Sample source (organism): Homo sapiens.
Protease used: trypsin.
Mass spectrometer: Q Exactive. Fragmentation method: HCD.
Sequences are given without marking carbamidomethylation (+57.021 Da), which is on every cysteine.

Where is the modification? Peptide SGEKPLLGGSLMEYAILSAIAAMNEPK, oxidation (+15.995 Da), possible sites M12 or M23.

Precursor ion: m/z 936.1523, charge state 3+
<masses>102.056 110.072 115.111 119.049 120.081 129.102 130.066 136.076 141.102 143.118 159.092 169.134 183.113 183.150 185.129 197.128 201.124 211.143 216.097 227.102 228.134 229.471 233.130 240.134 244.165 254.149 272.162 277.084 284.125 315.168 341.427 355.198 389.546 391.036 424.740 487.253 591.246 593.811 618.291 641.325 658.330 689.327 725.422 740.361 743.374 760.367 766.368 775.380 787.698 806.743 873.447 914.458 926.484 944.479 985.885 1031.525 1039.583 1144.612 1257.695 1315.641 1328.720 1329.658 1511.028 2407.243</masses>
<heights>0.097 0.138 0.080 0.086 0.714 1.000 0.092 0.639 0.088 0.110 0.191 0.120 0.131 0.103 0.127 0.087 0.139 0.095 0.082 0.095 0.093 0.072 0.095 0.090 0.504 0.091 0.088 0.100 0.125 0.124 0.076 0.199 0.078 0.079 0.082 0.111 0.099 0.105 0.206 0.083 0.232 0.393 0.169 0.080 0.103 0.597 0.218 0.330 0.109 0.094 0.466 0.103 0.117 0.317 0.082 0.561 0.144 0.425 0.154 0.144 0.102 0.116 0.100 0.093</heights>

Site: M12. Peptide: SGEKPLLGGSLM(ox)EYAILSAIAAMNEPK. The fragment evidence, y7 at 760.367, y8 at 873.447 and y10 at 1031.525, agrees with M12 but not with M23.

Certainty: firm
Assignments: 244.165: y2, 487.253: y4, 618.291: y5, 689.327: y6, 760.367: y7, 873.447: y8, 944.479: y9, 1031.525: y10, 1144.612: y11, 1257.695: y12, 1328.720: y13, 725.422: b7, 926.484: b10, 1039.583: b11, 593.811: b12²⁺, 1315.641: b13, 658.330: b13²⁺, 775.380: b15²⁺, 129.102: y1-H2O, 355.198: y3-H2O, 766.368: b15-H2O²⁺, 183.113: internal-SL-H2O, 183.150: internal-PL-CO, 185.129: internal-AI, 201.124: internal-SL, 211.143: internal-PL, 227.102: internal-EP, 228.134: internal-LGG, 254.149: internal-LSA-H2O, 272.162: internal-LSA, 277.084: internal-M(ox)E, 315.168: internal-GEK, 102.056: immonium E, 136.076: immonium Y